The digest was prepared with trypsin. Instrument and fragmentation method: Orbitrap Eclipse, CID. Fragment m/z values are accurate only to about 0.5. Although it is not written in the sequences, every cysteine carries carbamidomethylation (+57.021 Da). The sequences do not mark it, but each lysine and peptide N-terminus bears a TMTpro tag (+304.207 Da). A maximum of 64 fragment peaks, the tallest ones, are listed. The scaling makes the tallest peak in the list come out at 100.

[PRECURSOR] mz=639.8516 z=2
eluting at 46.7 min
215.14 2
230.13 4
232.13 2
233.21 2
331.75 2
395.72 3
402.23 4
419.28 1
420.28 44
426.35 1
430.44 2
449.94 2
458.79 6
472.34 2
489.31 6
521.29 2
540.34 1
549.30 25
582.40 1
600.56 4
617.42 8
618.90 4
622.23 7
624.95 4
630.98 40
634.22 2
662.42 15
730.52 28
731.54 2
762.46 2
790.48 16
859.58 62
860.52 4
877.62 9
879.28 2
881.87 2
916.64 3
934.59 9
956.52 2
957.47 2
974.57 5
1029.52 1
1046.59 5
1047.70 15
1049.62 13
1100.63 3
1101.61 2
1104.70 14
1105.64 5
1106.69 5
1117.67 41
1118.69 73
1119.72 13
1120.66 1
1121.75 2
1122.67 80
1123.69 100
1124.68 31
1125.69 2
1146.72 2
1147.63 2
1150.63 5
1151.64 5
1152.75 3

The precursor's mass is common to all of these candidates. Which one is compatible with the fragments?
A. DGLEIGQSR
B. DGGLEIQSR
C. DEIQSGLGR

Answer: C (DEIQSGLGR). Matches among the b and y ions: 4 for A, 4 for B and 15 for C.

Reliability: secure, 99%
Assignments: y_8 = 859.58, b_1 = 420.28, precursor-H2O²⁺ = 630.98, y_7 = 730.52, b_2 = 549.30, b_4 = 790.48, b_3 = 662.42, b_7 = 1047.70, b_8 = 1104.70, b_6 = 934.59, b_5 = 877.62, y_6 = 617.42, y_5 = 489.31, b_8+i = 1105.64, y_4 = 402.23, b_6-H2O = 916.64, a_2 = 521.29, y_5-NH3 = 472.34, y_2-NH3 = 215.14, y_8²⁺ = 430.44, y_7+i = 731.54